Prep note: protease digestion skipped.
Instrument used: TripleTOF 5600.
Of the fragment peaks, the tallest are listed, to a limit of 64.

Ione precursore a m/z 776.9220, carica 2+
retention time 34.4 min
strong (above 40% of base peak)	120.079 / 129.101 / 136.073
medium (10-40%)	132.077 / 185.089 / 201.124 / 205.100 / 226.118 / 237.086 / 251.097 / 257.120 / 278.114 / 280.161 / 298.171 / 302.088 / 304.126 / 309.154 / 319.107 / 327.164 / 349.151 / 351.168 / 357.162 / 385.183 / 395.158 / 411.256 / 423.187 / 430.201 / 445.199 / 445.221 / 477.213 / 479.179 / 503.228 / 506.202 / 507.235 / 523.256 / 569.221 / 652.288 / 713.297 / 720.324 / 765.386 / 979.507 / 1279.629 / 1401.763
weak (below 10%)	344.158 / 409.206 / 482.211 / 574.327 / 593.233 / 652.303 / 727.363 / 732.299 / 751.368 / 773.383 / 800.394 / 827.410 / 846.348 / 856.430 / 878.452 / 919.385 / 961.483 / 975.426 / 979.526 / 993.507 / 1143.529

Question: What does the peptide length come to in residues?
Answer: Peptide length = 13 residues.

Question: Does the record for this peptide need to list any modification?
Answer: Yes (oxidation on M12).

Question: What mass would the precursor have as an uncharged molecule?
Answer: Applying (m/z − 1.00728) × 2 yields 1551.829 Da.

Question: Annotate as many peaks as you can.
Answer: y3 +TM(ox)Q at 395.158; y4 +K at 523.256; y5 +E at 652.303; y6 +I at 765.386; y7 +L at 878.452; y8 +T at 979.507; b2 +SP at 185.089; b3 +L at 298.171; b4 +L at 411.256; b5 +Y at 574.327; y8-H2O at 961.483; b3-H2O at 280.161; imm(Y) at 136.073

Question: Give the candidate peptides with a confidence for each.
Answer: SPLLYTLIEKTM(ox)Q
Probability correct: 0.99

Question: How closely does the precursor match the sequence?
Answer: With a calculated m/z of 776.9182, the error comes to +4.9 ppm.

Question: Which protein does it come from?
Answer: Transferrin receptor protein 1 (TFRC, P02786), residues 499 to 511.

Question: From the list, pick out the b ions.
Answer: b2, b3, b4 and b5.